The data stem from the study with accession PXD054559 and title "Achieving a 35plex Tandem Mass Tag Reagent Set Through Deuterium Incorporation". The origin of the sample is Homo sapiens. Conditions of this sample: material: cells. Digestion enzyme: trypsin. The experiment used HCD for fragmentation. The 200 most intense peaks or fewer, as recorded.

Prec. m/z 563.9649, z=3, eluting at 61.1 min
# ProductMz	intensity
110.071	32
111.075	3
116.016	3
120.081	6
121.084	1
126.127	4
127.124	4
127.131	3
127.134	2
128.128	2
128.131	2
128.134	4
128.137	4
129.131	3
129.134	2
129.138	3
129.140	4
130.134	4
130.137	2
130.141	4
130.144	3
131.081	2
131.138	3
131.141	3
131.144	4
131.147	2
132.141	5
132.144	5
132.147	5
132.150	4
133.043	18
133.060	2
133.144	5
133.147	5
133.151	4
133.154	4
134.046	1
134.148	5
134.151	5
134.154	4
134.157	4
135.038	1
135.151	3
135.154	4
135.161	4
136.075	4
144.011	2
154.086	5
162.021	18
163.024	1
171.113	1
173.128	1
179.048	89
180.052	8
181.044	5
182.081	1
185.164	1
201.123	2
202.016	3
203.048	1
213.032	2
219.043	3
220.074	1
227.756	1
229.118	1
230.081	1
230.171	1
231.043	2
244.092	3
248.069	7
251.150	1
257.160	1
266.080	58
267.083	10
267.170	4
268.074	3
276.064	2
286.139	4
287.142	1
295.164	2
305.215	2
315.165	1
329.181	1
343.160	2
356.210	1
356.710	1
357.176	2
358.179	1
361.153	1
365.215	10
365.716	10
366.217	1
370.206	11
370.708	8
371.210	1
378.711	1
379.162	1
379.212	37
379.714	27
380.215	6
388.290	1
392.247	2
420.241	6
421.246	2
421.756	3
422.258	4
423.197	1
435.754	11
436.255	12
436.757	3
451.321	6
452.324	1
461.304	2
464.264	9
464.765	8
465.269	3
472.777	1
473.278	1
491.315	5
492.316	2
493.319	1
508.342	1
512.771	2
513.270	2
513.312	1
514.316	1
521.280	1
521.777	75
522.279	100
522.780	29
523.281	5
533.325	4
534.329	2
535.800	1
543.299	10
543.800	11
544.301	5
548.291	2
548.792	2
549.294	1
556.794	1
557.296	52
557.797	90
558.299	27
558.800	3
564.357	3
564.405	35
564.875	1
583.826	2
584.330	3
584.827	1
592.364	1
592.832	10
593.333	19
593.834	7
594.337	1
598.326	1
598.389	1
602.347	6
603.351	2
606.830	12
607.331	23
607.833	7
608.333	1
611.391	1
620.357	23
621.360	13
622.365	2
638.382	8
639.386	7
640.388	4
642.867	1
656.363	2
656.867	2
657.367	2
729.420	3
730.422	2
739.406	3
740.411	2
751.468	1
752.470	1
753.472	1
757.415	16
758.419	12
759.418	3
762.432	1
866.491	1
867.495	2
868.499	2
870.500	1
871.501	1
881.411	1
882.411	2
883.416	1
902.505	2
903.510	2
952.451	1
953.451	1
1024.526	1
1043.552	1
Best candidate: (tmtpro)-DLSHIGDAVVISC(cam)
Estimated probability: 99%
Theoretical neutral mass: 1688.8728 Da
Mass error: +0.0 ppm
Explained intensity: 57%
Cleavages seen: 12 of 12
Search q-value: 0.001
From protein: Proliferating cell nuclear antigen (PCNA, P12004)
Location: 150-162
Organism: Homo sapiens
Observed mass: 1688.873 Da
Order taken from the database: none
Fragment matches:
imm(H): 110.071
imm(H) isotope: 111.075
reporter ion: 126.127
reporter ion: 127.124
reporter ion: 127.131
reporter ion: 127.134
reporter ion: 128.128
reporter ion: 128.131
reporter ion: 128.134
reporter ion: 128.137
reporter ion: 129.131
reporter ion: 129.134
reporter ion: 129.138
reporter ion: 129.140
reporter ion: 130.134
reporter ion: 130.137
reporter ion: 130.141
reporter ion: 130.144
reporter ion: 131.138
reporter ion: 131.141
reporter ion: 131.144
reporter ion: 131.147
reporter ion: 132.141
reporter ion: 132.144
reporter ion: 132.147
reporter ion: 132.150
imm(C(cam)): 133.043
reporter ion: 133.144
reporter ion: 133.147
reporter ion: 133.151
reporter ion: 133.154
reporter ion: 134.148
reporter ion: 134.151
reporter ion: 134.154
reporter ion: 134.157
reporter ion: 135.151
reporter ion: 135.154
reporter ion: 135.161
int IG: 171.113
int LS-CO: 173.128
y1: 179.048
y1 isotope: 180.052
int LS: 201.123
int GDA: 244.092
y2-H2O: 248.069
int HI: 251.150
y2: 266.080
y2 isotope: 267.083
int IGD: 286.139
int IGD isotope: 287.142
whole tag: 305.215
int GDAV: 343.160
int IGDA: 357.176
int IGDA isotope: 358.179
y3-H2O: 361.153
b4-H2O 2+: 370.206
b4-H2O 2+ isotope: 370.708
b4-H2O 2+ 2nd isotope: 371.210
y3: 379.162
b4 2+: 379.212
b4 2+ isotope: 379.714
b4 2+ 2nd isotope: 380.215
a1: 392.247
b1: 420.241
b1 isotope: 421.246
int HIGD: 423.197
b5 2+: 435.754
b5 2+ isotope: 436.255
b5 2+ 2nd isotope: 436.757
b6 2+: 464.264
b6 2+ isotope: 464.765
b6 2+ 2nd isotope: 465.269
b7-H2O 2+: 512.771
b7-H2O 2+ isotope: 513.270
b7 2+: 521.777
b2: 533.325
b2 isotope: 534.329
b8-H2O 2+: 548.291
b8-H2O 2+ isotope: 548.792
b8-H2O 2+ 2nd isotope: 549.294
b8 2+: 557.296
a3: 592.364
b3-H2O: 602.347
b3-H2O isotope: 603.351
b9 2+: 606.830
b3: 620.357
b3 isotope: 621.360
b3 2nd isotope: 622.365
b10 2+: 656.363
b10 2+ isotope: 656.867
b10 2+ 2nd isotope: 657.367
a4: 729.420
a4 isotope: 730.422
b4-H2O: 739.406
b4-H2O isotope: 740.411
b4: 757.415
b4 isotope: 758.419
b4 2nd isotope: 759.418
b5: 870.500
b5 isotope: 871.501